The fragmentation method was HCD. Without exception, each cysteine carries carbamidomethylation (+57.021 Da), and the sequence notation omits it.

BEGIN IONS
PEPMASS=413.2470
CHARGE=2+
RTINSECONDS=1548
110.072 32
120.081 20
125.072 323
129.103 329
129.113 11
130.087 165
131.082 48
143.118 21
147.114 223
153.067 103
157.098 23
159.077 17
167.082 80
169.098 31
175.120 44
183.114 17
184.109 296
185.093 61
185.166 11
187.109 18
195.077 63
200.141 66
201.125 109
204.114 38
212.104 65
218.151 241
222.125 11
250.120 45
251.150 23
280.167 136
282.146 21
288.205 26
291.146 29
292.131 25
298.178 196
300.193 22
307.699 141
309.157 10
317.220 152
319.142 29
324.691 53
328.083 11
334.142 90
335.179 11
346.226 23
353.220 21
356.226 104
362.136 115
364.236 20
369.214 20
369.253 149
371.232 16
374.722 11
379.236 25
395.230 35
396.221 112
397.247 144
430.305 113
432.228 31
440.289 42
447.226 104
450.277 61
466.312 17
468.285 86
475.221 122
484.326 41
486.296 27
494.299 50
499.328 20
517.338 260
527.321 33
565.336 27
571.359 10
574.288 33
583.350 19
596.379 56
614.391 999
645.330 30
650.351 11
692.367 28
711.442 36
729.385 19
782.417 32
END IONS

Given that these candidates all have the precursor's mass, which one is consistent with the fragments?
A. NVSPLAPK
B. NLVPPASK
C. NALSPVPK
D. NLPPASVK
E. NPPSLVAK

Selected: E, NPPSLVAK. Count of matched b and y ions: 3 for A, 3 for B, 5 for C, 4 for D and 11 for E.

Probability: 0.99
Fragment annotation: [(147.114, "y1 +K"), (218.151, "y2 +A"), (317.220, "y3 +V"), (430.305, "y4 +L"), (517.338, "y5 +S"), (614.391, "y6 +P"), (307.699, "y6^2"), (711.442, "y7 +P"), (356.226, "y7^2"), (212.104, "b2 +NP"), (309.157, "b3 +P"), (129.103, "y1-18"), (130.087, "y1-17"), (200.141, "y2-18"), (201.125, "y2-17"), (300.193, "y3-17"), (499.328, "y5-18"), (596.379, "y6-18"), (195.077, "b2-17"), (291.146, "b3-18"), (292.131, "b3-17"), (184.109, "a2"), (157.098, "int. PS-28"), (167.082, "int. PS-18"), (185.093, "int. PS"), (280.167, "int. PSL-18"), (282.146, "int. PPS"), (298.178, "int. PSL"), (371.232, "int. SLVA"), (395.230, "int. PPSL"), (397.247, "int. PSLV"), (468.285, "int. PSLVA"), (494.299, "int. PPSLV"), (565.336, "int. PPSLVA")]